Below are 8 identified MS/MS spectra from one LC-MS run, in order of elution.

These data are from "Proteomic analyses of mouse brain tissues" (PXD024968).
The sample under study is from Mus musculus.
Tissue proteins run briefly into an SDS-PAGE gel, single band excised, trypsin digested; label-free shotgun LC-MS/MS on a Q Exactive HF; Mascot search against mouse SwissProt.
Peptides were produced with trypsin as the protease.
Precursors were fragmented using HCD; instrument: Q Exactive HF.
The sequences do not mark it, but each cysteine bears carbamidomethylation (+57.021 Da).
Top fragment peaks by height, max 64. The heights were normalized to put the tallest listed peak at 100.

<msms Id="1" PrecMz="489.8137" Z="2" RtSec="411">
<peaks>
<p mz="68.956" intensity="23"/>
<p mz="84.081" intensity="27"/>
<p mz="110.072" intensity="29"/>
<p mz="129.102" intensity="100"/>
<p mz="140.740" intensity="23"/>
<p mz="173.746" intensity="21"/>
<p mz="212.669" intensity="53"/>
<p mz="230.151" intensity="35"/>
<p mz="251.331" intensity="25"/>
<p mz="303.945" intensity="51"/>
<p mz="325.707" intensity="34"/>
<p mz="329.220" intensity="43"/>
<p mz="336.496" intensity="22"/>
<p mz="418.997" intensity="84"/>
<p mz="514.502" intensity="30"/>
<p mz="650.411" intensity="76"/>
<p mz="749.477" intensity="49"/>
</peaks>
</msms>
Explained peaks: 650.411 is y5, 325.707 is y5++, 749.477 is y6 +V, 230.151 is b2 +TK, 329.220 is b3 +V, 129.102 is y1-H2O, 84.081 is K-NH3 immonium, 110.072 is H immonium
Assignment: TKVHIRPK, 90%
Error: -0.6 ppm
From protein: Cytosol aminopeptidase (Lap3, Q9CPY7)

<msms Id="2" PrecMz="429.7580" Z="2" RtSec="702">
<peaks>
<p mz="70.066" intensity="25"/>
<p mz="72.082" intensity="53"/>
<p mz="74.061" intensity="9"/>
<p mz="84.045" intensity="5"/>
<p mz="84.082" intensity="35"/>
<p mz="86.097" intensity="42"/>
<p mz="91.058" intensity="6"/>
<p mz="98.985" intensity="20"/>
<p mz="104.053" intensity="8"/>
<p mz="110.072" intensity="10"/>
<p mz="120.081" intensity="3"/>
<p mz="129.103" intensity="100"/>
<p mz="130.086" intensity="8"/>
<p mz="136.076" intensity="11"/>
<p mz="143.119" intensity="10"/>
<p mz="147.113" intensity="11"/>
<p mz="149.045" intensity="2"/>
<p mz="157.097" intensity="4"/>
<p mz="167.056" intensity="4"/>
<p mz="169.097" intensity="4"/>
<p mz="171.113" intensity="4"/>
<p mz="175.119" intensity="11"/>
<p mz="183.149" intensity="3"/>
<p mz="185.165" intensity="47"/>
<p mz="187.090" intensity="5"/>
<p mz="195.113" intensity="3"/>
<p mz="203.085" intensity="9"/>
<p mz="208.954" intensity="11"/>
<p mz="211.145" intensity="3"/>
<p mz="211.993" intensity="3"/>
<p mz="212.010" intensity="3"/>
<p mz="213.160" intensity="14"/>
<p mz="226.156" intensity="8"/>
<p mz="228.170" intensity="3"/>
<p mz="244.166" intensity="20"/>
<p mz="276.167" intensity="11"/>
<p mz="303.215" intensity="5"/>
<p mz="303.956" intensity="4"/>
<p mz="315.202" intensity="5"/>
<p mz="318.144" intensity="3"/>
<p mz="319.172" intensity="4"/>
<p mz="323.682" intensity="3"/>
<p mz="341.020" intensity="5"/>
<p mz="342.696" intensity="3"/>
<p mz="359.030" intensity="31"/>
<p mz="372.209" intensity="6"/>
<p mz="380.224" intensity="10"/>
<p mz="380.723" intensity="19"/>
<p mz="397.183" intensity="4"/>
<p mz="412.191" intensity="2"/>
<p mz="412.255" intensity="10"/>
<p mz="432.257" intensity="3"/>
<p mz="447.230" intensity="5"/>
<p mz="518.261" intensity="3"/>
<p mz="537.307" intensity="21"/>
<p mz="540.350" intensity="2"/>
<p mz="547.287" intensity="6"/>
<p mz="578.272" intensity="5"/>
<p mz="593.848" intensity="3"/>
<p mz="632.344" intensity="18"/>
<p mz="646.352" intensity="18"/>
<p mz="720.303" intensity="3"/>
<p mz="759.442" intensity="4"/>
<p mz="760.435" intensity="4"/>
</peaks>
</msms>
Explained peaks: 147.113 is y1 +K, 432.257 is y3 +RE, 547.287 is y4 +D, 646.352 is y5 +V, 323.682 is y5++, 759.442 is y6 +L, 380.224 is y6++, 213.160 is b2 +VL, 129.103 is y1-H2O, 130.086 is y1-NH3, 185.165 is a2, 72.082 is V immonium, 84.045 is E-H2O immonium, 84.082 is K-NH3 immonium, 86.097 is L/I immonium
Assignment: VLVDREK, 98%
Error: +5.1 ppm
From protein: Leucine-rich PPR motif-containing protein, mitochondrial (Lrpprc, Q6PB66)

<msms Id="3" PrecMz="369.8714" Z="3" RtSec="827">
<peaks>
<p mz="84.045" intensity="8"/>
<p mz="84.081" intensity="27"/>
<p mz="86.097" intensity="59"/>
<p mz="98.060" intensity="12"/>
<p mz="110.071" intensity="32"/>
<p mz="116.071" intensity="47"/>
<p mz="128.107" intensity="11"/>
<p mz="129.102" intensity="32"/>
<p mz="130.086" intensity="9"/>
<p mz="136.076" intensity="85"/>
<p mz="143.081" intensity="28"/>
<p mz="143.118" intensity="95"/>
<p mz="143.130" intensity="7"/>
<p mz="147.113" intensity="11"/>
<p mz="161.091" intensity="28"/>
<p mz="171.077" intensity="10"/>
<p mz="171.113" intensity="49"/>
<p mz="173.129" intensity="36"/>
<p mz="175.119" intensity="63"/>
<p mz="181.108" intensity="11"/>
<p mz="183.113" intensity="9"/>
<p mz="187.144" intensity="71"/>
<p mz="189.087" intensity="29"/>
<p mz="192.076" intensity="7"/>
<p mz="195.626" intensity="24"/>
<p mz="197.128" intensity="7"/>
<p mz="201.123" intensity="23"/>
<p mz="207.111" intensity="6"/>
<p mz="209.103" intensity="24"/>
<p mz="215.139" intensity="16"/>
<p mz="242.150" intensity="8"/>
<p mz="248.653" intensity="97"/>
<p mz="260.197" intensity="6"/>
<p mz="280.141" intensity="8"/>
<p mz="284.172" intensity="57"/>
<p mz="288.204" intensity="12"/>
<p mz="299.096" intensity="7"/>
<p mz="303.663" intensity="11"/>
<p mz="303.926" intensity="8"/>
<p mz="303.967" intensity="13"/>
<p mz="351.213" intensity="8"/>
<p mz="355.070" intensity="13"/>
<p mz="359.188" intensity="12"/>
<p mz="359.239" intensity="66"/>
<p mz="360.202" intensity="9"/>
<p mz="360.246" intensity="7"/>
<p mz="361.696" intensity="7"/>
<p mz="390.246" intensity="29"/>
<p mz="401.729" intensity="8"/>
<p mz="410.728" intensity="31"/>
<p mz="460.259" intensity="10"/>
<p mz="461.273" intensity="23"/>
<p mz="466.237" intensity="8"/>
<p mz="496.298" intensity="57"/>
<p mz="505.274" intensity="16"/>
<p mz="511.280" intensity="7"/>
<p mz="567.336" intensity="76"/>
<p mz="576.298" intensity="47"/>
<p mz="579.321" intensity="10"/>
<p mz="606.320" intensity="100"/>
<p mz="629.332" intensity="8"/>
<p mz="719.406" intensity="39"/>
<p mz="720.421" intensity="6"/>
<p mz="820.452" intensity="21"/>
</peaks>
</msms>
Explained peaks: 175.119 is y1 +R, 390.246 is y3 +SK, 195.626 is y3++, 505.274 is y4 +D, 606.320 is y5 +T, 303.663 is y5++, 719.406 is y6 +I, 360.202 is y6++, 820.452 is y7 +T, 410.728 is y7++, 460.259 is y8++ +V, 189.087 is b2 +ST, 171.077 is b2-H2O, 161.091 is a2, 84.081 is K-NH3 immonium, 86.097 is L/I immonium
Assignment: STVTITDSKR, 99%
Error: -0.7 ppm
From protein: Titin (Ttn, A2ASS6)

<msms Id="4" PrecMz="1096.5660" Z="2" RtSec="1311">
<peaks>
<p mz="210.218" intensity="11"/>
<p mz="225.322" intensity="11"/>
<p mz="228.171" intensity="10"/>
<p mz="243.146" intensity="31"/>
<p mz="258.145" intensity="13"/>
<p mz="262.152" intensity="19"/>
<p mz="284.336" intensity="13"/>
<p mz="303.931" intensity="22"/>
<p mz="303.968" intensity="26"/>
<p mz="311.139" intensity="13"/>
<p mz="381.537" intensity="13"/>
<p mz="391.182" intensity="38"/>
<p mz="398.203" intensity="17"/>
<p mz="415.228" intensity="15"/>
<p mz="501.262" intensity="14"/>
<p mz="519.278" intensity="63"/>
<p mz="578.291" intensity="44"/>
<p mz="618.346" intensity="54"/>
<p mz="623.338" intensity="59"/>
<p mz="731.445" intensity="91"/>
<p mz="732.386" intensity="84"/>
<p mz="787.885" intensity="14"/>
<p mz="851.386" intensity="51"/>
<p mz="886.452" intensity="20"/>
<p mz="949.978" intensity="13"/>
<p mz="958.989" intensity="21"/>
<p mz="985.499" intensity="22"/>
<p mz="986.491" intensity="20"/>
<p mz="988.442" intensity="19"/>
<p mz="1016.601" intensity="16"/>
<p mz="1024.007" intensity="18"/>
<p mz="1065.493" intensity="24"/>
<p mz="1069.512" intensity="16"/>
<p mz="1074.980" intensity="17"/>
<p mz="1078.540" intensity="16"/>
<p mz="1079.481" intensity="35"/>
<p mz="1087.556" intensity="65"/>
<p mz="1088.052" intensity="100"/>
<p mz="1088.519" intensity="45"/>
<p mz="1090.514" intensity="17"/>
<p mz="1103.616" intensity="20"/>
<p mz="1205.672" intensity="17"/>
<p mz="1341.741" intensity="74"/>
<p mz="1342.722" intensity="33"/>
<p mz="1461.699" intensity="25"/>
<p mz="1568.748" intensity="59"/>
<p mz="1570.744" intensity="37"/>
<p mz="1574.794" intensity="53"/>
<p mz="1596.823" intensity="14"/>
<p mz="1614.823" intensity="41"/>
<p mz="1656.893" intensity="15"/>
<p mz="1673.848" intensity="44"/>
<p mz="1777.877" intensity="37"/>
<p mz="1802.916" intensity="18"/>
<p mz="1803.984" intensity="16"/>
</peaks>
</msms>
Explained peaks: 391.182 is y3 +DEK, 519.278 is y4 +K, 618.346 is y5 +V, 1016.601 is y9, 1103.616 is y10 +S, 1341.741 is y12 +HT, 1614.823 is y15 +GTD, 1777.877 is y16 +Y, 415.228 is b4, 578.291 is b5 +Y, 851.386 is b8 +GTD, 988.442 is b9 +H, 1461.699 is b14, 1574.794 is b15 +I, 787.885 is b15++, 1673.848 is b16 +V, 958.989 is b18++ +KD, 258.145 is y2-H2O, 501.262 is y4-H2O, 1596.823 is y15-H2O, 398.203 is b4-NH3, 949.978 is b18-H2O++, 1087.556 is prec-H2O++, 1088.052 is prec-NH3++, 228.171 is internal VK, 243.146 is internal NK
Assignment: ATNKYGTDHTSATLIVKDEK, 99%
Error: +2.4 ppm
From protein: Titin (Ttn, A2ASS6)

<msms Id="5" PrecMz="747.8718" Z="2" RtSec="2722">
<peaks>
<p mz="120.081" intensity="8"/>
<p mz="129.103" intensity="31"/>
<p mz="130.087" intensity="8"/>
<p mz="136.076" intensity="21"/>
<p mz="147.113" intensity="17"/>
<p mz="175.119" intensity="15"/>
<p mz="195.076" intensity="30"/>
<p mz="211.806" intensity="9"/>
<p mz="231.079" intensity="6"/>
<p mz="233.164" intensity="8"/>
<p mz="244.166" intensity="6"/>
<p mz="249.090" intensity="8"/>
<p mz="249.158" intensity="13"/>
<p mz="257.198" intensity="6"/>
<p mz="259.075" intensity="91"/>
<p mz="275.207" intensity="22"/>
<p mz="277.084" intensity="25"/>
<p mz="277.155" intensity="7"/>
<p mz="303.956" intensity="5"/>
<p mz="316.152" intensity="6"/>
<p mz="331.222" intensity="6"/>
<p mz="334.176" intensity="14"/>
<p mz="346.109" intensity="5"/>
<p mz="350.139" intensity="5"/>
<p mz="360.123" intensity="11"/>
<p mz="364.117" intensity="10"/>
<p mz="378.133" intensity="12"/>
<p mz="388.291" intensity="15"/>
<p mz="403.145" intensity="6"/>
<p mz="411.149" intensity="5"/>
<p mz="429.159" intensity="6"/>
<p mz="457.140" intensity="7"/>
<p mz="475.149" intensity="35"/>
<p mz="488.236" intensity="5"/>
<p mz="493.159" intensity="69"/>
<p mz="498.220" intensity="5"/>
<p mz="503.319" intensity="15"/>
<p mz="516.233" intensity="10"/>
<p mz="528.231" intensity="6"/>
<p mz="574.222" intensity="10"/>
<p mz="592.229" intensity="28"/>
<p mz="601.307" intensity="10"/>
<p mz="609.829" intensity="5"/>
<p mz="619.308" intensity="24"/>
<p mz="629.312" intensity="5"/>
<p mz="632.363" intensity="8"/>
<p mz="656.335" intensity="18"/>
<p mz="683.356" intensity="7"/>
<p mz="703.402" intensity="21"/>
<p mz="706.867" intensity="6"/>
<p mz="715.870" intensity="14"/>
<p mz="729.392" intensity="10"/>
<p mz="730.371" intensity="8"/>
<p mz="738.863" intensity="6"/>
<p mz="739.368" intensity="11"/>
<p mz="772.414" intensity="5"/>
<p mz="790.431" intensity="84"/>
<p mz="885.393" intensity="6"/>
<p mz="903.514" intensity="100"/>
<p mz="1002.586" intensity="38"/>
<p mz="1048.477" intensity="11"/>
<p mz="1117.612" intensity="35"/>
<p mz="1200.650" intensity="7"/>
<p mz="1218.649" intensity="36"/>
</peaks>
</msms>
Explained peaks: 147.113 is y1 +K, 275.207 is y2 +K, 388.291 is y3 +I, 503.319 is y4 +D, 632.363 is y5 +E, 703.402 is y6 +A, 790.431 is y7 +S, 903.514 is y8 +L, 1002.586 is y9 +V, 1117.612 is y10 +D, 1218.649 is y11 +T, 609.829 is y11++, 683.356 is y12++ +M[+15.9949], 277.084 is b2 +[+42.0106]-SM[+15.9949], 378.133 is b3 +T, 493.159 is b4 +D, 592.229 is b5 +V, 129.103 is y1-H2O, 130.087 is y1-NH3, 257.198 is y2-H2O, 772.414 is y7-H2O, 1200.650 is y11-H2O, 259.075 is b2-H2O, 360.123 is b3-H2O, 429.159 is b4-CH4SO, 475.149 is b4-H2O, 528.231 is b5-CH4SO, 574.222 is b5-H2O, 249.090 is a2, 350.139 is a3, 715.870 is prec-CH4SO++, 738.863 is prec-H2O++, 739.368 is prec-NH3++, 316.152 is internal TDV, 346.109 is internal M[+15.9949]TD-H2O, 364.117 is internal M[+15.9949]TD, 403.145 is internal SAED
Assignment: [+42.0106]-SM[+15.9949]TDVLSAEDIKK, 99%
Error: +0.5 ppm
From protein: Parvalbumin alpha (Pvalb, P32848)

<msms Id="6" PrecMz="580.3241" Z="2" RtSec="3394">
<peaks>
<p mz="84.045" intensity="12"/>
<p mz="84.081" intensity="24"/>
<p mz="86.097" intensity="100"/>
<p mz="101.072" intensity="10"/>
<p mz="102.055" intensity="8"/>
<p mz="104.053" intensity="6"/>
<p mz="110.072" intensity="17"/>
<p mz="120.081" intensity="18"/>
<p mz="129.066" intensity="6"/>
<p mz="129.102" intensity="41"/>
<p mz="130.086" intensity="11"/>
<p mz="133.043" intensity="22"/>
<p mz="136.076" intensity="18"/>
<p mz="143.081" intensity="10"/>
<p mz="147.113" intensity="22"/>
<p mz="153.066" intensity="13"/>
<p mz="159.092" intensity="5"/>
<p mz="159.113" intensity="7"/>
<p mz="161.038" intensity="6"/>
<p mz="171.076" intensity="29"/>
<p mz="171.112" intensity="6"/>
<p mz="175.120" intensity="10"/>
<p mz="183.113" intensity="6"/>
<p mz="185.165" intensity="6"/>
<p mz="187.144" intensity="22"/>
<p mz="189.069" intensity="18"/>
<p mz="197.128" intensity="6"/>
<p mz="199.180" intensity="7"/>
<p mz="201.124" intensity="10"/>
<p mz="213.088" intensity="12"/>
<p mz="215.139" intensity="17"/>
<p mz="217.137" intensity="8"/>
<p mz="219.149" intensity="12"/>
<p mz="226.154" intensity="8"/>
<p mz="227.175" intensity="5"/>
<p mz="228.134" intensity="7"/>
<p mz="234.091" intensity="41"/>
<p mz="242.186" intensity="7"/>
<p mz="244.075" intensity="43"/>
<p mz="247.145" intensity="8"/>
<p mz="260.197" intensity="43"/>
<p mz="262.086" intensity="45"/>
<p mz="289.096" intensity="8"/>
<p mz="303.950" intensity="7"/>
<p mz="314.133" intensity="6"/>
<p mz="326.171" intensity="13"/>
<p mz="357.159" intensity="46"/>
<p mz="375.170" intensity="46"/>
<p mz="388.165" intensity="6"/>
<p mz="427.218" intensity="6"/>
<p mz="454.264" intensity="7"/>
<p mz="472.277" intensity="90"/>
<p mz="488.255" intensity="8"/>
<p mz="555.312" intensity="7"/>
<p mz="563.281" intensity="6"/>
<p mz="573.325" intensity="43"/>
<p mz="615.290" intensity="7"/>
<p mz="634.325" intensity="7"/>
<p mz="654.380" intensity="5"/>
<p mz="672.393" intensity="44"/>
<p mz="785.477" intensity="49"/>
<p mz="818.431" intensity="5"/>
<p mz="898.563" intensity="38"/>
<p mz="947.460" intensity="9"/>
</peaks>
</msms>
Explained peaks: 147.113 is y1 +K, 260.197 is y2 +L, 472.277 is y4 +PD, 573.325 is y5 +T, 672.393 is y6 +V, 785.477 is y7 +L, 898.563 is y8 +L, 262.086 is b2 +CT, 375.170 is b3 +L, 488.255 is b4 +L, 129.102 is y1-H2O, 130.086 is y1-NH3, 242.186 is y2-H2O, 454.264 is y4-H2O, 555.312 is y5-H2O, 654.380 is y6-H2O, 244.075 is b2-H2O, 357.159 is b3-H2O, 133.043 is a1, 234.091 is a2, 183.113 is internal VT-H2O, 187.144 is internal TL-CO, 197.128 is internal TL-H2O, 199.180 is internal LL-CO, 201.124 is internal VT, 213.088 is internal PD, 215.139 is internal TL, 227.175 is internal LL, 314.133 is internal TPD, 326.171 is internal PDL, 427.218 is internal TPDL, 84.081 is K-NH3 immonium, 86.097 is L/I immonium
Assignment: CTLLVTPDLK, 99%
Error: +1.6 ppm
From protein: Myomesin 2 (Myom2, Q14BI5)

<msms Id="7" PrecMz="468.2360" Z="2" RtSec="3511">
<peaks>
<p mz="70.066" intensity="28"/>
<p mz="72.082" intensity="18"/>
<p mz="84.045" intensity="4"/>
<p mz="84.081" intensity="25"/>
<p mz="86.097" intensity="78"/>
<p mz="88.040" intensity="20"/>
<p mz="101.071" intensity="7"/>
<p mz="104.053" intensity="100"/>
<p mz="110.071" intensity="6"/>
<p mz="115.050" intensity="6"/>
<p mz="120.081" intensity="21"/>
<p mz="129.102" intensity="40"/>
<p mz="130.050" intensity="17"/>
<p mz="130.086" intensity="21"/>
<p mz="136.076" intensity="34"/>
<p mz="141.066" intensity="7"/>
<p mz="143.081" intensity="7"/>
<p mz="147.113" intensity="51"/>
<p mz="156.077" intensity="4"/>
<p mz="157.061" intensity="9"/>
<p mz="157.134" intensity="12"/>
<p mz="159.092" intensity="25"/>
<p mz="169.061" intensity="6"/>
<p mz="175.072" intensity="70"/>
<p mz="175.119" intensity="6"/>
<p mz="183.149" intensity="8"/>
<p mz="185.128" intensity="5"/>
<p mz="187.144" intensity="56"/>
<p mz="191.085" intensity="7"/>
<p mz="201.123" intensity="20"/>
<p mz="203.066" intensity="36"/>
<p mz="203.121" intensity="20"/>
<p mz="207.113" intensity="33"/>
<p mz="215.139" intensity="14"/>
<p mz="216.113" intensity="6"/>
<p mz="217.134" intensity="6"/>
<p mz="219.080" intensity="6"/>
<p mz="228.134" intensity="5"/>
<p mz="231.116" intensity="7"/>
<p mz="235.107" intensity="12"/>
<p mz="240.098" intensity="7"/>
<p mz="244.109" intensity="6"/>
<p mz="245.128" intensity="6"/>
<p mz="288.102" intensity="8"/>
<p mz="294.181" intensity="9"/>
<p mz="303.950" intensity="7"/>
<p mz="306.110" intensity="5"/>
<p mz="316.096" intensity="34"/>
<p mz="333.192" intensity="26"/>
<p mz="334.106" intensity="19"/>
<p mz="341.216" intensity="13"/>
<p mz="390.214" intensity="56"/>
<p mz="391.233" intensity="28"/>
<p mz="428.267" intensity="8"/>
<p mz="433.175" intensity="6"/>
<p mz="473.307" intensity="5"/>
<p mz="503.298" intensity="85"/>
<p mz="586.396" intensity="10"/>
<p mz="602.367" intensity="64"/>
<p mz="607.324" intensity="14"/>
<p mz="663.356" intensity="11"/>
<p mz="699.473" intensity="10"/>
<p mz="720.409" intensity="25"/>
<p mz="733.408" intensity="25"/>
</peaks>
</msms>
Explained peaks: 147.113 is y1 +K, 333.192 is y2 +W, 390.214 is y3 +G, 503.298 is y4 +L, 602.367 is y5 +V, 733.408 is y6 +M, 203.066 is b2 +DS, 334.106 is b3 +M, 433.175 is b4 +V, 129.102 is y1-H2O, 130.086 is y1-NH3, 316.096 is b3-H2O, 88.040 is a1, 175.072 is a2, 306.110 is a3, 191.085 is internal SM-CO, 203.121 is internal MV-CO, 216.113 is internal GW-CO, 219.080 is internal SM, 231.116 is internal MV, 244.109 is internal GW, 72.082 is V immonium, 84.081 is K-NH3 immonium, 86.097 is L/I immonium, 104.053 is M immonium, 159.092 is W immonium
Assignment: DSMVLGWK, 99%
Error: -0.8 ppm
From protein: Myomesin-1 (Myom1, Q62234)

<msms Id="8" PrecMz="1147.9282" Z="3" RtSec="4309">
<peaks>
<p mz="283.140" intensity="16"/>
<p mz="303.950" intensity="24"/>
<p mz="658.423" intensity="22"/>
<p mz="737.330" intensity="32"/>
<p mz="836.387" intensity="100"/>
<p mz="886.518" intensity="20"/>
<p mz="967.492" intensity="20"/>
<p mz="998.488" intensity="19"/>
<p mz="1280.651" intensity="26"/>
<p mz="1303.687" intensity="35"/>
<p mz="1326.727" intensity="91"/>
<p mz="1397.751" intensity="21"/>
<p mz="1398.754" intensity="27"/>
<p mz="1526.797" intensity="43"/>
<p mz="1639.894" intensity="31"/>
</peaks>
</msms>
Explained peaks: 658.423 is y5, 886.518 is y7 +LD, 1326.727 is y11, 1397.751 is y12 +A, 1526.797 is y13 +E, 1639.894 is y14 +L, 1303.687 is y23++, 737.330 is b8, 836.387 is b9 +V, 1398.754 is y12 isotope
Assignment: AGVGEHADVPGPVMVEEKLEAPDIDLDLELRK, 90%
Error: +3.8 ppm